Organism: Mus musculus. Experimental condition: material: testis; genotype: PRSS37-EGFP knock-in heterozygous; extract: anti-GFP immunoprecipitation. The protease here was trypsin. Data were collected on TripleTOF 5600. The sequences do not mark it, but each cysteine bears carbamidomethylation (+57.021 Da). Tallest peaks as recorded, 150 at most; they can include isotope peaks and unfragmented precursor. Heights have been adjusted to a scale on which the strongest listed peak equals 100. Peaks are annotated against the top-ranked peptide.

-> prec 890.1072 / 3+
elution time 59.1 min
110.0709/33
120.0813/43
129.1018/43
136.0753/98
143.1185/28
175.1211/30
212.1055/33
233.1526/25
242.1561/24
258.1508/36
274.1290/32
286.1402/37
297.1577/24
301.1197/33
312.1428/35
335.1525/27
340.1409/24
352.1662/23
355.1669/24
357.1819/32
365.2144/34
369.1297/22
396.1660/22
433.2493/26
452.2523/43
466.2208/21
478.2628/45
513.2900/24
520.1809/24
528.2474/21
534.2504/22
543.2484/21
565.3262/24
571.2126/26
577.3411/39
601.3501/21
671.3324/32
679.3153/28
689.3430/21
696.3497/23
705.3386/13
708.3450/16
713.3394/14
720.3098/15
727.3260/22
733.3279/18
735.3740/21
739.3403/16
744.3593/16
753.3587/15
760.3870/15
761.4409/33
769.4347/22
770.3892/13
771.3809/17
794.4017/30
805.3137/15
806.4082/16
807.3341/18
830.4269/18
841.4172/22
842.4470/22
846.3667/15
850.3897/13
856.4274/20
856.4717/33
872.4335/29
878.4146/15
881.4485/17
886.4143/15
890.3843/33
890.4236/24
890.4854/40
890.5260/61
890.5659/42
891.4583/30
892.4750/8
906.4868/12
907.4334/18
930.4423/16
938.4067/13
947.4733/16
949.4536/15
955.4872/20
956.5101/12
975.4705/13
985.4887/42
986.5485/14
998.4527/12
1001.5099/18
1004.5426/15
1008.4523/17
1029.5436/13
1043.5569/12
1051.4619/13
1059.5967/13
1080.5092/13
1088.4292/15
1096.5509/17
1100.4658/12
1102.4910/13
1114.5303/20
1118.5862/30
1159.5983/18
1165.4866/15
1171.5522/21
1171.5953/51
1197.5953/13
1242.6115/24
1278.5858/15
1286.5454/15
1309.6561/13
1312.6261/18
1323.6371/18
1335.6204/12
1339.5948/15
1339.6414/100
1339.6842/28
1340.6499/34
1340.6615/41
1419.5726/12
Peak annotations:
  120.0813 Imm-F
  129.1018 y1-H2O+
  136.0753 Imm-Y
  365.2144 y3+
  452.2523 y4+
  478.2628 b4+
  565.3262 y5+
  577.3411 b5+
  705.3386 b13-NH3++
  761.4409 b7+
  769.4347 y7+
  856.4717 y8+
  985.4887 y9+
  986.5485 b9-H2O+
  1004.5426 b9+
  1096.5509 y10-H2O+
  1114.5303 y10+
  1118.5862 b10+
  1171.5522 y11+
  1197.5953 b11-H2O+
  1242.6115 y12+
  1312.6261 b12-NH3+
  1339.6414 y13+
  1340.6499 y13+ isotope
Best match: SKYVVALQDNPNPAGEESGFLSFAK
Estimated confidence: 99%
Lower-ranked matches: none in contention
Modifications: none; Matched intensity: 28%; Backbone bonds with an ion: 15 of 24; Protein: Unconventional myosin-VIIa (Myo7a, P97479); Species: Mus musculus; Stretches of unproven order: S1-V4, A6-L7, Q8-D9, P11-N12, G19-F20, F23-K25